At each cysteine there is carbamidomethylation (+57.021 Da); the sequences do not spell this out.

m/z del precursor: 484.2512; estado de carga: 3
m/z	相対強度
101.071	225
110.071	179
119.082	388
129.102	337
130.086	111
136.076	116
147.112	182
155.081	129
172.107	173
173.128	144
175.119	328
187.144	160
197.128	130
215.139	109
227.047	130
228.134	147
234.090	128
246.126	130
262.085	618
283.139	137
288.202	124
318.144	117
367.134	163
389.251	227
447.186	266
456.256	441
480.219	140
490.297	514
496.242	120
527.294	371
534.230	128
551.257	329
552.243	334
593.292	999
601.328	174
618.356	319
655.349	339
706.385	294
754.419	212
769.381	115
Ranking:
- DNHLAPGQQTTLR, very high
Modified residues: none; Monoisotopic mass: 1449.7324 Da; Precursor error: -0.5 ppm; Intensity explained: 31%; Backbone bonds with an ion: 8 of 12; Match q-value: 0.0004; Stretches of unproven order: D1-H3, P6-Q8
Fragment matches: y1 at 175.119, y2 at 288.202, y3 at 389.251, y4 at 490.297, y5 at 618.356, b3 at 367.134, b4 at 480.219, b5 at 551.257, y5-NH3 at 601.328, b5-NH3 at 534.230, int PGQ at 283.139, immonium Q at 101.071, immonium H at 110.071

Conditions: The protease used was trypsin. Mass spectrometer used: Q Exactive Plus.